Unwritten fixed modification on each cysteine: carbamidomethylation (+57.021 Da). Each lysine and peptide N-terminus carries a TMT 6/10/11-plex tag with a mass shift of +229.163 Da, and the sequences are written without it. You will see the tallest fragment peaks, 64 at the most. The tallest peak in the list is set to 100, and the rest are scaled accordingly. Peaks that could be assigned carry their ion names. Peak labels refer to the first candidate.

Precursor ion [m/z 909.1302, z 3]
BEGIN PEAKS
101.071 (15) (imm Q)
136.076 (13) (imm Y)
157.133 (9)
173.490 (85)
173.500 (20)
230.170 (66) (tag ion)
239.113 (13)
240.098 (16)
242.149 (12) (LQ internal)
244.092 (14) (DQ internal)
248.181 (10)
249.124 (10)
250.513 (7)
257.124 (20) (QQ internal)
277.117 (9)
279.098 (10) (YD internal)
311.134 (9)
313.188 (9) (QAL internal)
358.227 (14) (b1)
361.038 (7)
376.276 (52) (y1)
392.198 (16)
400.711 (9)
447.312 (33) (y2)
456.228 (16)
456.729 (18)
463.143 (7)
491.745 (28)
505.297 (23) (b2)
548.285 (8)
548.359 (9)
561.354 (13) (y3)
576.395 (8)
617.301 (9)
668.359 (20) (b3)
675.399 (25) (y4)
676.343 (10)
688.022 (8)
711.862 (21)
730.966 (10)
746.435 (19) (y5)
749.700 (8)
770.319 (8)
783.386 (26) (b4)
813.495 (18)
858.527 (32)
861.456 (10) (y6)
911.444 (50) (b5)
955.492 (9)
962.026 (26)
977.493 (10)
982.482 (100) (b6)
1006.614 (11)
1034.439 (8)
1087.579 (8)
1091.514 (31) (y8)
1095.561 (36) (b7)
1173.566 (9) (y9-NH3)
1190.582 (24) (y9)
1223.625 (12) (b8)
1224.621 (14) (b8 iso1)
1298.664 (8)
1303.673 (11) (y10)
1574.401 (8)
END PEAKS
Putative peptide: QFYDQALQQAIVDDDANNAK (prob. 99%)
Modifications: only the fixed ones | Share of listed intensity explained: 56% | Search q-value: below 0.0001 | Stretches of unproven order: Q9-A10

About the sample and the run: The biological material was derived from Sus scrofa domesticus. Sample details: strain: Large White; material: myocardial tissue. Proteins were cut into peptides with trypsin. Precursors were fragmented using HCD; instrument: Orbitrap Fusion.